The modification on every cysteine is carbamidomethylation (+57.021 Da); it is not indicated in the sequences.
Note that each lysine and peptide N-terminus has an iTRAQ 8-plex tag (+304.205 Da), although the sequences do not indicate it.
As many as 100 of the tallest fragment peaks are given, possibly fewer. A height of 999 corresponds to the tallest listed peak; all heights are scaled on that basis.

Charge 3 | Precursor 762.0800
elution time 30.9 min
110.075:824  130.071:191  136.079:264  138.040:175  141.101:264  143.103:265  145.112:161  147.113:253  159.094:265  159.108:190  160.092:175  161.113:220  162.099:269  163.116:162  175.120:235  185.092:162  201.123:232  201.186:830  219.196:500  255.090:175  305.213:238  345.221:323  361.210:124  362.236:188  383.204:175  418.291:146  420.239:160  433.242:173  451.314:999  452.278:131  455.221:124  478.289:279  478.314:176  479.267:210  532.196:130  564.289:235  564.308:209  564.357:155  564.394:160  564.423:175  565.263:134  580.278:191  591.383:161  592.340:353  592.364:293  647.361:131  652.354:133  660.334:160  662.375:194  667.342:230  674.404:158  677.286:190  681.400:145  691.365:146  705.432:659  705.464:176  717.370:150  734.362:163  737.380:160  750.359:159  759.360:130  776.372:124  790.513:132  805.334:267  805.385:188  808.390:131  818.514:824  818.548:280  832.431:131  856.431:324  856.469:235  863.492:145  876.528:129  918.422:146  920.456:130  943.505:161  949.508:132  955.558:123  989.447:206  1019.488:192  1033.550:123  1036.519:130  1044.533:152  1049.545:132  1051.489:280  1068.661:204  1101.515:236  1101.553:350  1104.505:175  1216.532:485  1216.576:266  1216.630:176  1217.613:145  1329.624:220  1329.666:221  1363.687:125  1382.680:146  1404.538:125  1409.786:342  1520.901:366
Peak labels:
y1 +R: 175.12
y3 +IG: 345.22
y6 +AED: 660.33
y10: 1044.53
y11 +G: 1101.55
y12 +D: 1216.58
y13 +I: 1329.67
b3 +SSL: 592.36
b4 +L: 705.43
b5 +L: 818.51
b6++ +H: 478.29
b7 +I: 1068.66
b10-H2O++: 662.38
a3: 564.36
whole tag: 305.21
Proposed peptides:
1. SSLLLHIDGTSPVAEDIGR (0.99)
Molecular formula: C92[13C]7H166N27[15N]O33
Precursor error: -8.6 ppm
Share of listed intensity explained: 20%
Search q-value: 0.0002
Protein match: mitochondrial processing peptidase (Ahy_A07g036377, A0A445CG04)
Protein positions: 447-465
Measured neutral mass: 2283.218 Da

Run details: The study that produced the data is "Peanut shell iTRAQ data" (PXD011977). The biological source of the sample is Arachis hypogaea. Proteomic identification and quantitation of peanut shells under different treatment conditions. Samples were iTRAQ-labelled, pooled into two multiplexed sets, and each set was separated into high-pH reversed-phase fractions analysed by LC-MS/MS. Experimental condition: run type: fraction series; material: shell; extract: high-pH reversed-phase peptide fraction; itraq channels: mixed treatment conditions. Protease: trypsin. MS instrument: TripleTOF 5600.